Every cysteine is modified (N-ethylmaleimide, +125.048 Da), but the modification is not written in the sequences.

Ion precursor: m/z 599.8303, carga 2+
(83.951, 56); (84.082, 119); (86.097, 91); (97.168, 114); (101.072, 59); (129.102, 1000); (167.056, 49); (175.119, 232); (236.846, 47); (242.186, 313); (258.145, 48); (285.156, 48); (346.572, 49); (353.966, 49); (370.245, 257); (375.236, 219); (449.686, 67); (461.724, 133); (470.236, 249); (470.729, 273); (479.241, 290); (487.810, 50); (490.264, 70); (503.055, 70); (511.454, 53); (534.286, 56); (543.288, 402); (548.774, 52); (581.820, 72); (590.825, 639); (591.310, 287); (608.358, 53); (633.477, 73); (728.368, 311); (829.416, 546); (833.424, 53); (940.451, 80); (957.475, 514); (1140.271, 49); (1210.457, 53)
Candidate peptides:
1. LKQTHTDLSR - very high, 99%
PTMs: none; Mass error: -0.4 ppm; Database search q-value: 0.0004; Observed mass: 1197.646 Da; Order not fixed by the main ion series: L8-S9
Assigned peaks: Imm-K-17 84.08 | Imm-L/I 86.10 | Imm-Q 101.07 | y1 175.12 | b2 242.19 | b3 370.25 | y3 375.24 | y8-18(2+) 470.24 | y8-17(2+) 470.73 | y8(2+) 479.24 | y4 490.26 | y9-18(2+) 534.29 | y9(2+) 543.29 | parent-18(2+) 590.83 | y5 591.31 | b5 608.36 | y6 728.37 | y7 829.42 | y8-17 940.45 | y8 957.48

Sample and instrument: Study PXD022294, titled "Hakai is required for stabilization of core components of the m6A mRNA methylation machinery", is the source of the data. Species sampled: Drosophila melanogaster. The protease here was trypsin. Tandem mass spectra were obtained on Q Exactive Plus by means of HCD fragmentation.